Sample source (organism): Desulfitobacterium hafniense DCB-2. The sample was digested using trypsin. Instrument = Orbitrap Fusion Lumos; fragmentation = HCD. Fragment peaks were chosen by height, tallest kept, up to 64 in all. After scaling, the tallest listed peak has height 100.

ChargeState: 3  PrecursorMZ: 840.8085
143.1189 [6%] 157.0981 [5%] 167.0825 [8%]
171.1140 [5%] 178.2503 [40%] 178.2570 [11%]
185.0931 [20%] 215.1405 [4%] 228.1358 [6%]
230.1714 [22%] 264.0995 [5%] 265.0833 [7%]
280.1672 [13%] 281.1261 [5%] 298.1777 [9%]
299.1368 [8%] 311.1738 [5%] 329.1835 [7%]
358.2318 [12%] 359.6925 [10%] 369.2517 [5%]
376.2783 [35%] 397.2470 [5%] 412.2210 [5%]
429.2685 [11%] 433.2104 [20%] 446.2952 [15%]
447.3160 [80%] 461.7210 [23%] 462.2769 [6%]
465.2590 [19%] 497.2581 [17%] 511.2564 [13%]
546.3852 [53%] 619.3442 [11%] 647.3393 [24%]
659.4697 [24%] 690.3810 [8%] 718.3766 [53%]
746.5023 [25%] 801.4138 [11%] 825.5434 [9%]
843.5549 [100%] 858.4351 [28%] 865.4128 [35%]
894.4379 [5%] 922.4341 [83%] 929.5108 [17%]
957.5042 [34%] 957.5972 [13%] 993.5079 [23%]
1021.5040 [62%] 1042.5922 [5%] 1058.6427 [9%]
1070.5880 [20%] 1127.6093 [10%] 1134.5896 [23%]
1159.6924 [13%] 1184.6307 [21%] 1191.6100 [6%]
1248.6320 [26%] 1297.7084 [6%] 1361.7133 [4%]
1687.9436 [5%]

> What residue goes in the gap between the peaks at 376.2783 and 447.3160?
The two peaks differ by 71.0377; this matches alanine (A), residue mass 71.0371.

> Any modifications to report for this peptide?
Yes. The peptide carries the following: a TMT 6/10/11-plex tag on the N-terminus, dioxidation on W3, oxidation on M5 and a TMT 6/10/11-plex tag on K20.

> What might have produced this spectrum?
[TMT6plex]-QAW[Dioxidation]AM[Oxidation]GVIGGITTNPSLVAK[TMT6plex]
Confidence: highly likely, 90%
Next best: n/a

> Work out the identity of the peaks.
internal-IG-CO	143.1189
internal-GV	157.0981
internal-PS-H2O	167.0825
internal-IG	171.1140
internal-PS	185.0931
internal-IT	215.1405
internal-IGG	228.1358
whole tag	230.1714
internal-PSL-H2O	280.1672
internal-NPS-H2O	281.1261
internal-PSL	298.1777
internal-NPS	299.1368
internal-GGIT	329.1835
b1	358.2318
y1	376.2783
internal-PSLV	397.2470
internal-NPSL	412.2210
b2	429.2685
y2	447.3160
y3	546.3852
a3	619.3442
b3	647.3393
y4	659.4697
a4	690.3810
b4	718.3766
y5	746.5023
b5-CH4SO	801.4138
y6-H2O	825.5434
y6	843.5549
b6-CH4SO	858.4351
b5	865.4128
a6	894.4379
b6	922.4341
b7-CH4SO	957.5042
y7	957.5972
a7	993.5079
b7	1021.5040
y8	1058.6427
b8-CH4SO	1070.5880
b9-CH4SO	1127.6093
b8	1134.5896
y9	1159.6924
b10-CH4SO	1184.6307
b9	1191.6100
b10	1248.6320
b11	1361.7133

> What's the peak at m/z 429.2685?
Identity of m/z 429.2685: b2 - the first 2 residues (QA), charge 1+.

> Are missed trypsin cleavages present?
None present.

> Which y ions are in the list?
y1, y2, y3, y4, y5, y6, y7, y8 and y9.